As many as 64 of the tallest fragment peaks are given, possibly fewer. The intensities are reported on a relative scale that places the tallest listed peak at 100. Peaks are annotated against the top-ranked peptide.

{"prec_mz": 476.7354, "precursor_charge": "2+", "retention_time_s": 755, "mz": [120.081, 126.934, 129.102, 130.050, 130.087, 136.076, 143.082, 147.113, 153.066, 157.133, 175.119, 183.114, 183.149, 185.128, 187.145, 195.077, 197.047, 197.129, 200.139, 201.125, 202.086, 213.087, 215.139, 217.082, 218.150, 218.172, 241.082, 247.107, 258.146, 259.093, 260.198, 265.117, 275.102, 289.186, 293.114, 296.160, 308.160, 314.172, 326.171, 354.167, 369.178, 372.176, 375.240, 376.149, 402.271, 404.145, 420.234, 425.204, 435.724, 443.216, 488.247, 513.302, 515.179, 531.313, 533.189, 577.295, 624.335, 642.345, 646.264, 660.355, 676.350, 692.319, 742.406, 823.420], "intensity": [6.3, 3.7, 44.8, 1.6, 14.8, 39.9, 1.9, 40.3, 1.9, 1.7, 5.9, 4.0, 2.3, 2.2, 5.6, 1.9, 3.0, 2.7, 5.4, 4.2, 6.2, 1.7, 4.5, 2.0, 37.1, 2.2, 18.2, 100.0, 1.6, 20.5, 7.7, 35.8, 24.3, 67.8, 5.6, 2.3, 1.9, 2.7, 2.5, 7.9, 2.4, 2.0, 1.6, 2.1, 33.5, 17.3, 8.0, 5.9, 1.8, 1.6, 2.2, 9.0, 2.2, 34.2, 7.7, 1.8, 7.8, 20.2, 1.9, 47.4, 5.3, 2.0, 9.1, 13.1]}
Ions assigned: 147.11 y1 +K, 218.15 y2 +A, 289.19 y3 +A, 402.27 y4 +I, 531.31 y5 +E, 660.36 y6 +E, 823.42 y7 +Y, 293.11 b2 +EY, 129.10 y1-H2O, 130.09 y1-NH3, 200.14 y2-H2O, 201.13 y2-NH3, 513.30 y5-H2O, 642.35 y6-H2O, 275.10 b2-H2O, 404.15 b3-H2O, 533.19 b4-H2O, 265.12 a2, 143.08 internal AA, 157.13 internal IA-CO, 185.13 internal IA, 241.08 internal EE-H2O, 259.09 internal EE, 296.16 internal EIA-H2O, 314.17 internal EIA, 354.17 internal EEI-H2O, 372.18 internal EEI, 443.22 internal EEIA, 136.08 imm(Y)
Sequences that fit:
#1 EYEEIAAK, very strong, 99%
Modifications: none
Molecular formula: C42H65N9O16
Monoisotopic mass: 951.4549 Da
Error: +1.4 ppm
Intensity explained: 72%
Backbone bonds with an ion: 7 of 7

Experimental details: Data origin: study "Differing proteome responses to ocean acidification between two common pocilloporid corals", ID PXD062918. Sample organism: Stylophora pistillata. Sample conditions: material: whole body tissue; treatment: seawater pCO2 ~940 ppm; time: 62 days; medium: seawater at 28 C; method: Q Exactive HF, label-free. Cleaved with trypsin. Ions fragmented via HCD.